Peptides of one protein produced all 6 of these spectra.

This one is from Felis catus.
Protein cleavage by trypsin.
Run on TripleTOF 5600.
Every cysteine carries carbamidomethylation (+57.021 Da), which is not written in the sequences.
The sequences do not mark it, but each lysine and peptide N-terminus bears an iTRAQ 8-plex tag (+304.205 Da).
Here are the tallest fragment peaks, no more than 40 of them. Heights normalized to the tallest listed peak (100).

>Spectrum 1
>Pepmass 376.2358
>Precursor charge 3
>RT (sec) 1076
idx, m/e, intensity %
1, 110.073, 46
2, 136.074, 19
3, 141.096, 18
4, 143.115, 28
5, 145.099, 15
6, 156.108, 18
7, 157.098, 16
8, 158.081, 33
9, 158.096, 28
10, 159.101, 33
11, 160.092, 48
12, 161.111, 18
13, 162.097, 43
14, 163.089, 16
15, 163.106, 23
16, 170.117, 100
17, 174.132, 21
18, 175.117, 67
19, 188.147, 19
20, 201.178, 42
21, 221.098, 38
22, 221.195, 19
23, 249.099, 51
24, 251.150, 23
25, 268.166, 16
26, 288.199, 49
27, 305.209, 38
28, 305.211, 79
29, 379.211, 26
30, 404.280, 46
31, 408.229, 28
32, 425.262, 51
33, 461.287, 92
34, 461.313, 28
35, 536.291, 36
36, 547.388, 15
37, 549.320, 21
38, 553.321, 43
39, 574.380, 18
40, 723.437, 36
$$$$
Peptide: VGLQHLR - confident
Annotation: 110.073 immonium H | 175.117 y1 | 288.199 y2 | 305.211 cleaved tag | 404.280 b1 | 408.229 y3-NH3 | 425.262 y3 | 536.291 y4-NH3 | 553.321 y4 | 574.380 b3 | 723.437 y6

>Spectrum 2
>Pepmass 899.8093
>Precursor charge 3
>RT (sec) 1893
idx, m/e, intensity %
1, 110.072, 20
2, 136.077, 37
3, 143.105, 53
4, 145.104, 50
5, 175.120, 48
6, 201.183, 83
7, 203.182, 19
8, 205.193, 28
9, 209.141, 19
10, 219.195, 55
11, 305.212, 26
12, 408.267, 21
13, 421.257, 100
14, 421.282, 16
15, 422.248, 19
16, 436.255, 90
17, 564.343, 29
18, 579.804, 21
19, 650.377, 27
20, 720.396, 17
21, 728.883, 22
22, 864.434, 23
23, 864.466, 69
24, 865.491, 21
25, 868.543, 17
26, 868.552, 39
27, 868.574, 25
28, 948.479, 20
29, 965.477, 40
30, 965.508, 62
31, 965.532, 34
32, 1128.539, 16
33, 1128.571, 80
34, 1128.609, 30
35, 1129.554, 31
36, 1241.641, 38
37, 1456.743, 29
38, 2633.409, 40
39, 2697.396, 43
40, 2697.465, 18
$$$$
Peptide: MKPM(ox)EGSALYTGSALDFVR - confident
Annotation: 136.077 immonium Y | 175.120 y1 | 305.212 cleaved tag | 421.257 y3 | 436.255 b1 | 720.396 y6 | 728.883 b8++ | 864.466 y8 | 868.552 b2 | 948.479 y9-NH3 | 965.508 y9 | 1128.571 y10 | 1241.641 y11 | 1456.743 y14

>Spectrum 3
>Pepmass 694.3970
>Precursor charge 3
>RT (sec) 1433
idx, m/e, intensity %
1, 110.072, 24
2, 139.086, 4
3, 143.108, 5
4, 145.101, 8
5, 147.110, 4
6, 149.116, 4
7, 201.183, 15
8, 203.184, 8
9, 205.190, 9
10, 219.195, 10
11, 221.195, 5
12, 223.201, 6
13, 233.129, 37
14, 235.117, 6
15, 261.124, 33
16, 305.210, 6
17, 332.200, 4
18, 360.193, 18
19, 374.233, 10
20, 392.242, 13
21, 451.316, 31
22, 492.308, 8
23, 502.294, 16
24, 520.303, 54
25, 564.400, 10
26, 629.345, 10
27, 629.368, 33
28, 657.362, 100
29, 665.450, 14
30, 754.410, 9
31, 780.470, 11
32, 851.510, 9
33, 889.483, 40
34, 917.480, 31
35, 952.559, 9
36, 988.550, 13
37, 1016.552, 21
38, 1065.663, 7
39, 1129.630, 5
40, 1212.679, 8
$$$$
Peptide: SQHPYVLTADTLK - confident
Annotation: 110.072 immonium H | 233.129 internal PY-CO | 235.117 internal HP | 261.124 internal PY | 305.210 cleaved tag | 360.193 internal PYV | 392.242 b1 | 451.316 y1 | 492.308 a2 | 502.294 b2-H2O | 520.303 b2 | 564.400 y2 | 629.368 a3 | 657.362 b3 | 665.450 y3 | 754.410 b4 | 780.470 y4 | 851.510 y5 | 889.483 a5 | 917.480 b5 | 952.559 y6 | 988.550 a6 | 1016.552 b6 | 1065.663 y7 | 1129.630 b7 | 1212.679 b8-H2O

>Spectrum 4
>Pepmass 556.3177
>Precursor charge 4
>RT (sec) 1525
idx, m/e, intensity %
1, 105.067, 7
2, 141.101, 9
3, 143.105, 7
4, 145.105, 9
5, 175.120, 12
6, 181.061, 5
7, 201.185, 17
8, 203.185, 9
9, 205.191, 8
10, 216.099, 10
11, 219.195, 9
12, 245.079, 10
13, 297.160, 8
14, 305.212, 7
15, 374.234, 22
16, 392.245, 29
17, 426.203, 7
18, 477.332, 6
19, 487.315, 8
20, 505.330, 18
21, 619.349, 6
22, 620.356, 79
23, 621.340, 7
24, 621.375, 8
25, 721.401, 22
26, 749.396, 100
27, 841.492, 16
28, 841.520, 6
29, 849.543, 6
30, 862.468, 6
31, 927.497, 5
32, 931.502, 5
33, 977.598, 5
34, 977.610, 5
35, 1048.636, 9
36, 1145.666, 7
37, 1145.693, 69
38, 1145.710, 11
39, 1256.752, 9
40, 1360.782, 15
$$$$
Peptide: SLDEISQPAQELKR - confident
Annotation: 175.120 y1 | 216.099 internal SQ | 245.079 internal DE | 305.212 cleaved tag | 392.245 b1 | 477.332 a2 | 487.315 b2-H2O | 505.330 b2 | 620.356 b3 | 721.401 a4 | 749.396 b4 | 849.543 y4 | 862.468 b5 | 931.502 b6-H2O | 977.610 y5 | 1048.636 y6 | 1145.693 y7 | 1360.782 y9

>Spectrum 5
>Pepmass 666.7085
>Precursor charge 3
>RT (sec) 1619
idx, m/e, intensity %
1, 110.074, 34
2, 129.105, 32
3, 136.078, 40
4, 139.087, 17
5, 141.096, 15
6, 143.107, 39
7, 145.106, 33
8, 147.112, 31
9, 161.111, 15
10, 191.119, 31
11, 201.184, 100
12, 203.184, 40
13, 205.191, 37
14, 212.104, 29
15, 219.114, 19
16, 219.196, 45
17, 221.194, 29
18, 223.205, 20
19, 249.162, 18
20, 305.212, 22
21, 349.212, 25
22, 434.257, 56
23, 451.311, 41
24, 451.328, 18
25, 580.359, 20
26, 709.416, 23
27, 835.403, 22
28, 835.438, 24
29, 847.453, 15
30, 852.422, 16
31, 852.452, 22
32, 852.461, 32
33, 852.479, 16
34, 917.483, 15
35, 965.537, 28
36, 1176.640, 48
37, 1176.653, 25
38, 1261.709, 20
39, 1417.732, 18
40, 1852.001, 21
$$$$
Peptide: EFRDLPNIEEK - confident
Annotation: 305.212 cleaved tag | 434.257 b1 | 451.311 y1 | 580.359 y2 | 709.416 y3 | 835.438 b4-NH3 | 852.452 b4 | 965.537 b5 | 1176.640 b7 | 1261.709 y8

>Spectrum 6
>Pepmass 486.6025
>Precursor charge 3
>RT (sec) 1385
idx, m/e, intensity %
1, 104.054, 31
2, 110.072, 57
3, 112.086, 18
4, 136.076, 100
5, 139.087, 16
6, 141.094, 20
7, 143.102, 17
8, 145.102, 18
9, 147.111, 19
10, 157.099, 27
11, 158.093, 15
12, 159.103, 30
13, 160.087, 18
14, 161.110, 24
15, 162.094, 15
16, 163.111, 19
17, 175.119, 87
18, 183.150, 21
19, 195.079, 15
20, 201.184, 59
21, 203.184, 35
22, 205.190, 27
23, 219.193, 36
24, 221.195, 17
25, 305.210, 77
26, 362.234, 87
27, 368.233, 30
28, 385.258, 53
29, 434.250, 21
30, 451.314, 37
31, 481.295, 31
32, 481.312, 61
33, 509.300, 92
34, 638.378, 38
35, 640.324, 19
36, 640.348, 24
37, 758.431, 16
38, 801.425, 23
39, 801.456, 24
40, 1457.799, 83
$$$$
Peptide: GFMYNRPLR - confident
Annotation: 104.054 immonium M | 112.086 immonium R-NH3 | 136.076 immonium Y | 158.093 y1-NH3 | 175.119 y1 | 305.210 cleaved tag | 362.234 b1 | 368.233 y3-NH3 | 385.258 y3 | 481.312 a2 | 509.300 b2 | 638.378 y5-NH3 | 640.348 b3 | 801.425 y6-NH3 | 1457.799 parent

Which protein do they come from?
Collagen type VI alpha 3 chain (COL6A3, A0ABI7X184).